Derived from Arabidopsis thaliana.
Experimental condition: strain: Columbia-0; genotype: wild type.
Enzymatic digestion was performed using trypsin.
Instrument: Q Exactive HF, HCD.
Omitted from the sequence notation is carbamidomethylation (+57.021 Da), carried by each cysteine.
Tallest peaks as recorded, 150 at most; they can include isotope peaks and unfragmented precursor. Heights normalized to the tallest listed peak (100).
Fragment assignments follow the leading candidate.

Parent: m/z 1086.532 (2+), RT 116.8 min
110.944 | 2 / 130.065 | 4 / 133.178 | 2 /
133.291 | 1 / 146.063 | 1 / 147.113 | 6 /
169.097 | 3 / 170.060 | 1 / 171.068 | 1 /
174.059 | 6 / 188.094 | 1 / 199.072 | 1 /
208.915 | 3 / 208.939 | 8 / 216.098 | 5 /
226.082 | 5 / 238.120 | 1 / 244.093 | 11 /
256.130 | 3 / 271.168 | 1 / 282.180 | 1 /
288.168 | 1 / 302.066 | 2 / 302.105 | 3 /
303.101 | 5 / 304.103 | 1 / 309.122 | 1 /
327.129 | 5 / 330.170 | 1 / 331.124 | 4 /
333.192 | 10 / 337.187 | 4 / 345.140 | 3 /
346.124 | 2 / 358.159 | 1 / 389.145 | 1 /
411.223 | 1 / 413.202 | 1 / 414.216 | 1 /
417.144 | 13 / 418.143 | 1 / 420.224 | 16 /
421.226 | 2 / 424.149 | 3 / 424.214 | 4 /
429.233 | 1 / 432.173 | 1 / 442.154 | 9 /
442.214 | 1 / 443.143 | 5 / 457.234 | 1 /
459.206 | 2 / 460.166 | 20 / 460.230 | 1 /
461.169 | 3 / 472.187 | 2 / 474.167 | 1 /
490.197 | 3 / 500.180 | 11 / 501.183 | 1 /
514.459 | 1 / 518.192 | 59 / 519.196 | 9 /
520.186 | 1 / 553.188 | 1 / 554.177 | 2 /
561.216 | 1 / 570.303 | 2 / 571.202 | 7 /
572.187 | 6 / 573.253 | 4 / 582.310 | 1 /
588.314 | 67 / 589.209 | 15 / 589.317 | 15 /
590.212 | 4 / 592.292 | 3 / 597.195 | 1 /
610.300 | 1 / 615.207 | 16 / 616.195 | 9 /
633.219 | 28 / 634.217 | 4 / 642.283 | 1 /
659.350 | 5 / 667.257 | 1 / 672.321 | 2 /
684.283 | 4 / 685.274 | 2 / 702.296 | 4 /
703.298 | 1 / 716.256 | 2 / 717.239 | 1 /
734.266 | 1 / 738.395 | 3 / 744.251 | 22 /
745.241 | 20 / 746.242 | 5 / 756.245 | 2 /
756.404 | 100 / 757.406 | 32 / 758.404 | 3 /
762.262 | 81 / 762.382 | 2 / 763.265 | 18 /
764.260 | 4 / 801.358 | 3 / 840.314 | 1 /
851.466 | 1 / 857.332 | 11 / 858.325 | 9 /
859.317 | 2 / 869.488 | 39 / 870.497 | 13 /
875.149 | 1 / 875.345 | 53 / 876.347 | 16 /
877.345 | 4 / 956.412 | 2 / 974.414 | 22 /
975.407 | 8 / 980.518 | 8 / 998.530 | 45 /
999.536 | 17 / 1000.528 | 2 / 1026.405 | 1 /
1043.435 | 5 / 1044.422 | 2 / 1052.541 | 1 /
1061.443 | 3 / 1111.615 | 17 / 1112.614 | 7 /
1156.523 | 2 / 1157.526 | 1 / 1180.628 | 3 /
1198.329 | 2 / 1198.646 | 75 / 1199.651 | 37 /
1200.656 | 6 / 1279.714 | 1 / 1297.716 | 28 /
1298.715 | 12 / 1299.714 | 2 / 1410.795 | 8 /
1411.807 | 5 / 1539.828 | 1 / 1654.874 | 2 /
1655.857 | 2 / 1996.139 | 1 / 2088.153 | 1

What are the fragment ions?
146.063 (a(1)) | 147.113 (y(1)) | 169.097 (int. PA) | 174.059 (b(1)) | 216.098 (int. NT) | 226.082 (int. EN-18) | 238.120 (int. PAS-18) | 244.093 (int. EN) | 256.130 (int. PAS) | 282.180 (int. LPA) | 303.101 (b(2)) | 304.103 (b(2)+i) | 327.129 (int. ENT-18) | 331.124 (int. NTD) | 333.192 (y(2)) | 337.187 (int. PAPA) | 345.140 (int. ENT) | 346.124 (int. TDE) | 358.159 (int. DEL) | 389.145 (a(3)) | 411.223 (int. ELPA) | 417.144 (b(3)) | 420.224 (y(3)) | 421.226 (y(3)+i) | 429.233 (int. ELVS) | 459.206 (int. TDEL) | 460.166 (int. ENTD) | 461.169 (int. ENTD+i) | 490.197 (a(4)) | 500.180 (b(4)-18) | 501.183 (b(4)-18+i) | 518.192 (b(4)) | 519.196 (b(4)+i) | 570.303 (y(5)-18) | 588.314 (y(5)) | 589.317 (y(5)+i) | 610.300 (int. PAPASW) | 615.207 (b(5)-18) | 616.195 (b(5)-17) | 633.219 (b(5)) | 634.217 (b(5)+i) | 659.350 (y(6)) | 734.266 (a(6)) | 738.395 (y(7)-18) | 744.251 (b(6)-18) | 745.241 (b(6)-17) | 746.242 (b(6)-17+i) | 756.404 (y(7)) | 757.406 (y(7)+i) | 758.404 (y(7)+2i) | 762.262 (b(6)) | 763.265 (b(6)+i) | 857.332 (b(7)-18) | 869.488 (y(8)) | 870.497 (y(8)+i) | 875.345 (b(7)) | 876.347 (b(7)+i) | 877.345 (b(7)+2i) | 974.414 (b(8)) | 980.518 (y(9)-18) | 998.530 (y(9)) | 999.536 (y(9)+i) | 1043.435 (b(9)-18) | 1044.422 (b(9)-17) | 1061.443 (b(9)) | 1111.615 (y(10)) | 1112.614 (y(10)+i) | 1156.523 (b(10)-18) | 1157.526 (b(10)-18+i) | 1180.628 (y(11)-18) | 1198.646 (y(11)) | 1199.651 (y(11)+i) | 1200.656 (y(11)+2i) | 1279.714 (y(12)-18) | 1297.716 (y(12)) | 1298.715 (y(12)+i) | 1299.714 (y(12)+2i) | 1410.795 (y(13)) | 1411.807 (y(13)+i) | 1539.828 (y(14)) | 1654.874 (y(15))

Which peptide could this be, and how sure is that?
- [Acetyl]-MENTDELVSIELPAPASWK | firm

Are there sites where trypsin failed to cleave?
Zero missed sites.